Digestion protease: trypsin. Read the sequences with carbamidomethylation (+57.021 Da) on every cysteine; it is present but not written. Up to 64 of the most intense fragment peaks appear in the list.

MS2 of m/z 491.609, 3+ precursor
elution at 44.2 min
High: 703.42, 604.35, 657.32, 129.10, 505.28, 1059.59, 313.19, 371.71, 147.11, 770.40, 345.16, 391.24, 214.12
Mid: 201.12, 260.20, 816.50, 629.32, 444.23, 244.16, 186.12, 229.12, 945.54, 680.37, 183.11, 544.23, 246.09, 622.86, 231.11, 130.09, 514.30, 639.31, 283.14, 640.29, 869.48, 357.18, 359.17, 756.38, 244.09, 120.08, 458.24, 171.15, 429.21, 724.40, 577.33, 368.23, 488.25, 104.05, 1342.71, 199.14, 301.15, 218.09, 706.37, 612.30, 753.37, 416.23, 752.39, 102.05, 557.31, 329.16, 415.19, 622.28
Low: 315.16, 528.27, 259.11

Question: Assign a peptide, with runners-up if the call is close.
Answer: LDGKNEIVVNMIK (0.99)

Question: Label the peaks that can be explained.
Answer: 147.11 y1, 260.20 y2, 391.24 y3, 505.28 y4, 604.35 y5, 703.42 y6, 816.50 y7, 945.54 y8, 1059.59 y9, 622.86 y11^2+, 680.37 y12^2+, 229.12 b2, 528.27 b5, 657.32 b6, 329.16 b6^2+, 770.40 b7, 869.48 b8, 129.10 y1-18, 130.09 y1-17, 488.25 y4-17, 1342.71 y12-17, 639.31 b6-18, 640.29 b6-17, 752.39 b7-18, 753.37 b7-17, 201.12 a2, 629.32 a6, 171.15 internal VV-28, 186.12 internal GK, 199.14 internal VV, 214.12 internal VN, 218.09 internal NM-28, 244.09 internal NE, 246.09 internal NM, 301.15 internal DGK, 313.19 internal VVN, 345.16 internal VNM, 357.18 internal NEI, 359.17 internal NMI, 415.19 internal DGKN, 429.21 internal GKNE, 444.23 internal VVNM, 458.24 internal VNMI, 102.05 imm. E, 104.05 imm. M